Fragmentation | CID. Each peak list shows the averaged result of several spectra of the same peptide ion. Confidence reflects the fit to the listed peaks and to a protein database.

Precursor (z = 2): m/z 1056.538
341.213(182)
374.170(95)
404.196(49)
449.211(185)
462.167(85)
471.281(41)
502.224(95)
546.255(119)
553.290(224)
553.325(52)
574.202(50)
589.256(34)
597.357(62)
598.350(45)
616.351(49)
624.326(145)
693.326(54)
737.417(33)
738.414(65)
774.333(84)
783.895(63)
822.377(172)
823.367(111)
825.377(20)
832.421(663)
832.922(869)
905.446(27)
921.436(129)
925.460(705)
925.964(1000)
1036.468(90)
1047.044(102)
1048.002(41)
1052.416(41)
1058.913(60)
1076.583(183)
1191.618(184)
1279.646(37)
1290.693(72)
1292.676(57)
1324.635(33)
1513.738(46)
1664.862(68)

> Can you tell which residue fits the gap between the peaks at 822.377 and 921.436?
The gap amounts to 99.059; the matching residue is valine (V) at residue mass 99.068.

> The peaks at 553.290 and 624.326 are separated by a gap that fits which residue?
Observed difference: 71.036. Matching residue: alanine (A). Residue mass: 71.037.

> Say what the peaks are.
y(16)^2+ isotope (925.964) | y(15)^2+ isotope (832.922) | y(16)^2+ (925.460) | y(15)^2+ (832.421) | y(5) (553.290) | b(3) (449.211) | y(11) (1191.618) | y(10) (1076.583) | y(3) (341.213) | b(6) (822.377) | y(6) (624.326) | b(7) (921.436) | b(6) isotope (823.367) | int(PFE) (374.170) | b(8) (1036.468) | y(14)^2+ (783.895) | b(5) (693.326) | parent-17^2+ (1048.002) | y(7) (737.417)

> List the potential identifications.
YVWPFEVDPLELAPDPPK, near certain

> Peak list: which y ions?
y3, y5, y6, y7, y10, y11, y14, y15 and y16.

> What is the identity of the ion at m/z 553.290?
Assignment for m/z 553.290: y(5), i.e. the last 5 residues (PDPPK), charge 1+.